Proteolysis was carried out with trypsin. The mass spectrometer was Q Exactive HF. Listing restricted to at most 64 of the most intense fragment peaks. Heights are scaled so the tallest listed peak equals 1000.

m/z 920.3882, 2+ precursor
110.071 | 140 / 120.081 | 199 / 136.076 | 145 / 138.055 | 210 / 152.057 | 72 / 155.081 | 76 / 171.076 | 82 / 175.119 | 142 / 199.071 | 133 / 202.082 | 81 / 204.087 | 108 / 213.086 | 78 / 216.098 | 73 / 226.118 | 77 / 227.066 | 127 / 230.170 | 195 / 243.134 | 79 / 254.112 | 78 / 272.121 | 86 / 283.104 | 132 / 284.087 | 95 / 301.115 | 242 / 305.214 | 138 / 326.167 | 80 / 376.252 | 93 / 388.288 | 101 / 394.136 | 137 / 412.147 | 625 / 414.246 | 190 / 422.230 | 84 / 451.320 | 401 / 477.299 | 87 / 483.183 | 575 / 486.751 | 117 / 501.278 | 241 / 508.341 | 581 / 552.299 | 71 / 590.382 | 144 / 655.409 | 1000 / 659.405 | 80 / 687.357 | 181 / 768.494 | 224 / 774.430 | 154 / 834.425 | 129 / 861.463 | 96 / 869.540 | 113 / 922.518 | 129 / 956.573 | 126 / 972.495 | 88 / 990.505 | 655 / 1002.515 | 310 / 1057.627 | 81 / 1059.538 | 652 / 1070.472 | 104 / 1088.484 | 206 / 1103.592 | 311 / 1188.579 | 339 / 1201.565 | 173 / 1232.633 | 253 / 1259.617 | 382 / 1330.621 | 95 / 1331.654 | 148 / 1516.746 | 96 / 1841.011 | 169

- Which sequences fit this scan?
  (ac)-S(ph)DGQAAEGPAFWSPAAR (confidence 0.99)

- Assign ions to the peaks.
  F immonium = 120.081, y1 = 175.119, GPA internal = 226.118, b2-H3PO4 = 227.066, AAE-H2O internal = 254.112, AAE internal = 272.121, b3-H3PO4 = 284.087, DGQ internal = 301.115, b4-H3PO4 = 412.147, y4 = 414.246, b5-H3PO4 = 483.183, y5 = 501.278, y6 = 687.357, y7 = 834.425, y9 = 1002.515, y10 = 1059.538, y11 = 1188.579, y12 = 1259.617

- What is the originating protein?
  GOLD domain-containing protein (Tmed8, A0ABK0M1P8), residues 2 to 18.

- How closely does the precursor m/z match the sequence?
  The calculated m/z comes out at 920.3885, for an error of -0.4 ppm.

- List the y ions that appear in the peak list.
  y1, y4, y5, y6, y7, y9, y10, y11 and y12.